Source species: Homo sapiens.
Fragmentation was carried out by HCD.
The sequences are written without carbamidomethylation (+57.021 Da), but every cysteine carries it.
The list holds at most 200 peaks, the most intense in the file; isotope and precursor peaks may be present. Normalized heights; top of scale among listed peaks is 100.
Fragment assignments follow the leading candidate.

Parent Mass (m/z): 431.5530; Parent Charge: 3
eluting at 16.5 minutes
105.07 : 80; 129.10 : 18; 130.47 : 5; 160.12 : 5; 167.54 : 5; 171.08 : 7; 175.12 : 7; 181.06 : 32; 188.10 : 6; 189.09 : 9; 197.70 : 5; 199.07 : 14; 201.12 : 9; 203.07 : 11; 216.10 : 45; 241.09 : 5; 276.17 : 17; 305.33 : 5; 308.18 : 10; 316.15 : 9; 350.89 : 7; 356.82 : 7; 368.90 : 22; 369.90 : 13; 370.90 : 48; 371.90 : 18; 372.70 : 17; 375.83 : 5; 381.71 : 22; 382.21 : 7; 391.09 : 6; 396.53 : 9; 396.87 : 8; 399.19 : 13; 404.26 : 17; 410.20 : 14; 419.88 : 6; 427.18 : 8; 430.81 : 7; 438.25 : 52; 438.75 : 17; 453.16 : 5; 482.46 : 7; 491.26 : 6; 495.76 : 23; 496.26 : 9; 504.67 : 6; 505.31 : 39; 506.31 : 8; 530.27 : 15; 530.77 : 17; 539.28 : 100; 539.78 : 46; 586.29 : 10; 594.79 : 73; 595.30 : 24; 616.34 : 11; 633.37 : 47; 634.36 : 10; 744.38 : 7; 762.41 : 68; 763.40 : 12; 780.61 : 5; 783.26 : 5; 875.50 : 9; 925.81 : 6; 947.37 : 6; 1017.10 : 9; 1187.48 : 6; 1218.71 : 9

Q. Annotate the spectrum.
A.
y1+ +R 175.12
y2+ +T 276.17
y3+ +K 404.26
y4+ +T 505.31
y5+ +Q 633.37
y6+ +E 762.41
y6++ 381.71
y7+ +L 875.50
y7++ 438.25
y8++ +D 495.76
y9++ +S 539.28
b2+ +SQ 216.10
y5-NH3+ 616.34
y5-H2O++ 308.18
y6-H2O++ 372.70
y9-H2O++ 530.27
y9-NH3++ 530.77
y10-NH3++ 594.79
b2-NH3+ 199.07
a2+ 188.10
internal SD 203.07
internal SDL 316.15
y6++ isotope 382.21
y7++ isotope 438.75
y8++ isotope 496.26
y4+ isotope 506.31
y9++ isotope 539.78
y10-NH3++ isotope 595.30
y6+ isotope 763.40

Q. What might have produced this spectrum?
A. SQSDLEQTKTR [99%]